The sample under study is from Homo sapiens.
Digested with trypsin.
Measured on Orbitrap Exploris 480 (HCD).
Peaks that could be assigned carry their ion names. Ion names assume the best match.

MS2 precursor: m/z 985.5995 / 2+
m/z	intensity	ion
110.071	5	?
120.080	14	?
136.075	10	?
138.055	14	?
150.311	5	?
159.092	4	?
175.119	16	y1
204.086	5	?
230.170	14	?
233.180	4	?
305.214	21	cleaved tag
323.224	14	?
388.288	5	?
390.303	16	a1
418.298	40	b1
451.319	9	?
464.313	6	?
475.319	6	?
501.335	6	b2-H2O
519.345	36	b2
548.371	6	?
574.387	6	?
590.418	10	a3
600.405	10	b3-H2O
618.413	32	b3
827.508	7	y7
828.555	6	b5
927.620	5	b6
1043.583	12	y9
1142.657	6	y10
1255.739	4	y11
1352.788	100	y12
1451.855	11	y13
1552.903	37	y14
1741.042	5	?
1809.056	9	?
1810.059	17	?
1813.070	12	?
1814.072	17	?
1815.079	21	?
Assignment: [+304.2071]-ITVPLVSEVQIAQLR
ID confidence: 0.99
Other contenders: n/a
Modifications: a TMTpro tag on the N-terminus
Elemental formula: C83[13C]7H157N21[15N]2O25
Calculated monoisotopic mass: 1969.1897 Da
Error: -2.6 ppm
Matched intensity: 64%
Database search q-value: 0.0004
Protein: Extended synaptotagmin-2 (ESYT2, A0FGR8)